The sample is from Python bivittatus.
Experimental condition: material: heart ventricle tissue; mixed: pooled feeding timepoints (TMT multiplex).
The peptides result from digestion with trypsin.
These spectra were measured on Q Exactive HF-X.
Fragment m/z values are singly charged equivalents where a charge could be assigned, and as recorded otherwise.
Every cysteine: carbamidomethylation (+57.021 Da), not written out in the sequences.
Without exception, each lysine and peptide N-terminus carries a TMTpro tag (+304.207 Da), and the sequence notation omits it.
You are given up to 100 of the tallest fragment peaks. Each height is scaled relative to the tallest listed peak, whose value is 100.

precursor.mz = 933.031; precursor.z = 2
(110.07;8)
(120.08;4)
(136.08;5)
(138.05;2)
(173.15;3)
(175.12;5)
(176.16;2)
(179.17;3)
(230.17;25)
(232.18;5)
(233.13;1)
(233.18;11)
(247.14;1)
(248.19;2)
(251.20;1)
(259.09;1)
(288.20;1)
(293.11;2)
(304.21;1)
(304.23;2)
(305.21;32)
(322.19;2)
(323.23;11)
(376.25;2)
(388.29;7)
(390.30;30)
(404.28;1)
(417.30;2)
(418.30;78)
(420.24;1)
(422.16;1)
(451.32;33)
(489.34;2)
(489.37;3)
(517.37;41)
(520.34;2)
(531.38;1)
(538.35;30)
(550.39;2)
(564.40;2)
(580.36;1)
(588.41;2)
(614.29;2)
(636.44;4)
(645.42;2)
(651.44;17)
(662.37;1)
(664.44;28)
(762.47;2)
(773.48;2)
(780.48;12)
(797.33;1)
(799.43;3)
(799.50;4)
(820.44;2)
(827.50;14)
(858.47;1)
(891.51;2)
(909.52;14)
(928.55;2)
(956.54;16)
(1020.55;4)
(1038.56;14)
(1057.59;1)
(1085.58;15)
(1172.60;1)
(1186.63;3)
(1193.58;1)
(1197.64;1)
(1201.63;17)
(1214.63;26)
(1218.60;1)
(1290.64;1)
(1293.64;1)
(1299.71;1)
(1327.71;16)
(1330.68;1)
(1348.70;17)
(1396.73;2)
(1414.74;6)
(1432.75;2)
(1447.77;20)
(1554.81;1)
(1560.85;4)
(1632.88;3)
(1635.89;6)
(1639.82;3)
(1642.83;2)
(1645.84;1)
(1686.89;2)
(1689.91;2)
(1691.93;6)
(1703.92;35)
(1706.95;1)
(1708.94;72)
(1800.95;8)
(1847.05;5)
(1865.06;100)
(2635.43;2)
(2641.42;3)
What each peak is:
451.32 → y1+ +K
538.35 → y2+ +S
651.44 → y3+ +L
780.48 → y4+ +E
909.52 → y5+ +E
1038.56 → y6+ +E
1201.63 → y7+ +Y
1348.70 → y8+ +F
1447.77 → y9+ +V
418.30 → b1+ +I
517.37 → b2+ +V
664.44 → b3+ +F
827.50 → b4+ +Y
956.54 → b5+ +E
1085.58 → b6+ +E
1214.63 → b7+ +E
1327.71 → b8+ +L
1414.74 → b9+ +S
520.34 → y2-H2O+
762.47 → y4-H2O+
891.51 → y5-H2O+
1020.55 → y6-H2O+
1330.68 → y8-H2O+
1396.73 → b9-H2O+
390.30 → a1+
489.37 → a2+
636.44 → a3+
799.50 → a4+
928.55 → a5+
1057.59 → a6+
1186.63 → a7+
1299.71 → a8+
1865.06 → parent+
247.14 → internal-VF
259.09 → internal-EE
293.11 → internal-YE
422.16 → internal-YEE
120.08 → imm. F
136.08 → imm. Y
305.21 → whole tag
Possible peptides:
1. IVFYEEELSK [secure]
Modifications: only the fixed ones
Calculated mass: 1864.0479 Da
Intensity explained: 68%
Backbone bonds with an ion: 9 of 9
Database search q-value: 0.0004
Neutral mass: 1864.047 Da